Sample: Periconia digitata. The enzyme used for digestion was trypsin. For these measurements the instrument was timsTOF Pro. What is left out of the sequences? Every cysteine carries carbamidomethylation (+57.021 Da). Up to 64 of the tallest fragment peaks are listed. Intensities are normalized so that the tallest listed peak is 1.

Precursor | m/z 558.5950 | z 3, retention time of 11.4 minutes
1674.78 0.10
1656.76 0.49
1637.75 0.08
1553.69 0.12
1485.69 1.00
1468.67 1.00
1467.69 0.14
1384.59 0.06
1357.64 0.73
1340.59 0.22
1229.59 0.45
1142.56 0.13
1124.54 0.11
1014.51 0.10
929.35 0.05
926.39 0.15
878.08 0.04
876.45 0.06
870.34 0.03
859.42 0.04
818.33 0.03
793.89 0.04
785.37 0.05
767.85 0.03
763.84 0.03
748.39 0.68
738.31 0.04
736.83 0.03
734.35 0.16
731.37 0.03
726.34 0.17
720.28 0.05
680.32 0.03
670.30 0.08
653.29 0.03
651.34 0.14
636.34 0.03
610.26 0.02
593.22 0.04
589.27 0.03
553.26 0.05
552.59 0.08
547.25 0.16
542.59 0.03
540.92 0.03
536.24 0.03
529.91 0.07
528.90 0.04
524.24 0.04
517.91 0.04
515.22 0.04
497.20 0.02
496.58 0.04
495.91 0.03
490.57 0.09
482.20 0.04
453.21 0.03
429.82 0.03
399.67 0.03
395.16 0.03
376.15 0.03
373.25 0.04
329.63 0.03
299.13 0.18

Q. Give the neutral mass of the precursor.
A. The m/z less the proton mass (1.00728), all multiplied by 3, is 1672.763 Da.

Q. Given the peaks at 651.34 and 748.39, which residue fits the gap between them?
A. With a residue mass of 97.05, proline (P) matches the gap of 97.05.

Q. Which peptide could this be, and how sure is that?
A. STQQSEHQPYDVVR, probability 99%

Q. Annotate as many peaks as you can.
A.
1468.67,y12-NH3
1485.69,y12
1357.64,y11
748.39,y6
1229.59,y10
1340.59,y11-NH3
299.13,b3-H2O
734.35,y12-H2O^2
926.39,b8
1467.69,y12-H2O
651.34,y5
1142.56,y9
1124.54,y9-H2O
552.59,p-H2O^3
876.45,y7
785.37,y13-NH3^2
859.42,y7-NH3
373.25,y3
482.20,int. QSEH
793.89,y13^2
731.37,y6-NH3
495.91,y12^3
376.15,int. PYD
399.67,b7^2